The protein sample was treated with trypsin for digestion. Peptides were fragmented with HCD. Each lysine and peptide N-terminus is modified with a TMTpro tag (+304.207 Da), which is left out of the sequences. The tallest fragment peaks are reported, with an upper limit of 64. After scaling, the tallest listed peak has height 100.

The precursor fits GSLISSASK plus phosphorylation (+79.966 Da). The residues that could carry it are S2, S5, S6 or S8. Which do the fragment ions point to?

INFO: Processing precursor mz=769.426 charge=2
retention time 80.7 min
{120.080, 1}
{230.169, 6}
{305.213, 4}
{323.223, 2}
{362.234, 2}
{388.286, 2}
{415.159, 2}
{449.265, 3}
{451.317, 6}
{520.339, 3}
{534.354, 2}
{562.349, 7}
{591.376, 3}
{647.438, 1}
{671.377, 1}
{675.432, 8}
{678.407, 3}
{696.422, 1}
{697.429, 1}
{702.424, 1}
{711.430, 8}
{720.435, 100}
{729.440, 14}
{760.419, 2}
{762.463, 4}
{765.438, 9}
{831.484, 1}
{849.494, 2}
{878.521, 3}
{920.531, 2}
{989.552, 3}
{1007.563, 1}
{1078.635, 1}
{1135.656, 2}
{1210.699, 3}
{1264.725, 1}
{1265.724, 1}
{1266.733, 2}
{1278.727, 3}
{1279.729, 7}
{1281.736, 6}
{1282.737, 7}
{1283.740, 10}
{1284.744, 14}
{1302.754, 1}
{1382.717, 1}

Modified at S8: GSLISSAS[Phospho]K. The fragment evidence, b6 at 849.494 and b7 at 920.531, agrees with S8 but not with S6. Supporting ion data: b5 at 762.463, b6 at 849.494 and b7 at 920.531. Fit: S8, not S5. Agreement with b3 at 562.349, b4 at 675.432 and b5 at 762.463 is found for S8 but not for S2.

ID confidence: secure, 99%
Peaks accounted for:
720.435  precursor-H3PO4(2+)
765.438  y5-H3PO4
675.432  b4
562.349  b3
451.317  y1
305.213  tag ion
762.463  b5
878.521  y6-H3PO4
678.407  y4-H3PO4
449.265  b2
989.552  b8-H3PO4
591.376  y3-H3PO4
520.339  y2-H3PO4
920.531  b7
534.354  a3
849.494  b6
362.234  b1
760.419  precursor-H2O(2+)
647.438  a4
831.484  b6-H2O
1078.635  y8-H3PO4